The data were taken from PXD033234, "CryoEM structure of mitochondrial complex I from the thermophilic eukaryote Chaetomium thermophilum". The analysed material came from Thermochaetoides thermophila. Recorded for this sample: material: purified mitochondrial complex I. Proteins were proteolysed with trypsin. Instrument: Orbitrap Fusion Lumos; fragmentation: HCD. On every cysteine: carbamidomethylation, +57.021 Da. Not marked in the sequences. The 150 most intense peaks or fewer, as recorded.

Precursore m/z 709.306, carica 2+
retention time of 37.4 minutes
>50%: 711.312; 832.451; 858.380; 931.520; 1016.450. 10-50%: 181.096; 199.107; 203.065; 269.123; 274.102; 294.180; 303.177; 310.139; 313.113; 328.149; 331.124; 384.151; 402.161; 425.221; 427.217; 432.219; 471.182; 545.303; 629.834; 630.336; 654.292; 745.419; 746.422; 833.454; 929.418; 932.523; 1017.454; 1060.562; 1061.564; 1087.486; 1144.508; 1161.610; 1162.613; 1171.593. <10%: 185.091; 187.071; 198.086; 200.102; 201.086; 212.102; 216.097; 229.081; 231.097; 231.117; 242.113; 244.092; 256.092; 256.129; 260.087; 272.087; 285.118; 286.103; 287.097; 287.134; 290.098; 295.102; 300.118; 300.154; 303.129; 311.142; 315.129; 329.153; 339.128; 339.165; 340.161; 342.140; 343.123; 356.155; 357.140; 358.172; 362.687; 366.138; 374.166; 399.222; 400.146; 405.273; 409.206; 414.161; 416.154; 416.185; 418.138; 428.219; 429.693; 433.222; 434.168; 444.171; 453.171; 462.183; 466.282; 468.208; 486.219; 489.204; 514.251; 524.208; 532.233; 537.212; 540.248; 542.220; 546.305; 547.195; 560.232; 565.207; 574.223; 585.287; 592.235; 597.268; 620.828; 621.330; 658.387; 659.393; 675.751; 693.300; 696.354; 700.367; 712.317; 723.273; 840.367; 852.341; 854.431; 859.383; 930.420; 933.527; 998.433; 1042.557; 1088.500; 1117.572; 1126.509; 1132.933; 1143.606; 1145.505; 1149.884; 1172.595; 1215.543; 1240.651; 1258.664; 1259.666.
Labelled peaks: 294.180 = y(2) | 425.221 = y(3) | 540.248 = y(4) | 597.268 = y(5) | 654.292 = y(6) | 711.312 = y(7) | 858.380 = y(8) | 429.693 = y(8)(2+) | 929.418 = y(9) | 1016.450 = y(10) | 1087.486 = y(11) | 1144.508 = y(12) | 1215.543 = y(13) | 203.065 = b(2) | 274.102 = b(3) | 331.124 = b(4) | 402.161 = b(5) | 560.232 = b(7) | 693.300 = y(7)-H2O | 840.367 = y(8)-H2O | 998.433 = y(10)-H2O | 256.092 = b(3)-H2O | 313.113 = b(4)-H2O | 384.151 = b(5)-H2O | 471.182 = b(6)-H2O | 542.220 = b(7)-H2O | 303.129 = a(4) | 374.166 = a(5) | 532.233 = a(7) | 187.071 = internal DA | 198.086 = internal GAS-H2O | 200.102 = internal AGA | 216.097 = internal GAS | 244.092 = internal DAG | 287.097 = internal GGGD | 287.134 = internal AGAS | 315.129 = internal DAGA | 712.317 = y(7) isotope | 859.383 = y(8) isotope | 930.420 = y(9) isotope | 1017.454 = y(10) isotope | 1145.505 = y(12) isotope
Suggested sequence: SDAGASAFGGGDMFK
Conf.: very high, 99%
Modified residues: none | Matched intensity: 42% | Bonds covered: 12 of 14 | Protein's organism: Chaetomium thermophilum | Order not shown by the fragments: S1-D2, F14-K15
Probable co-eluting peptide: ASPTEVSSILEQR (2+, m/z 708.87): 256.129 = b(3) | 303.177 = y(2) | 432.219 = y(3) | 486.219 = b(5) | 545.303 = y(4) | 585.287 = b(6) | 658.387 = y(5) | 745.419 = y(6) | 832.451 = y(7) | 931.520 = y(8) | 1060.562 = y(9) | 1161.610 = y(10) | 1258.664 = y(11)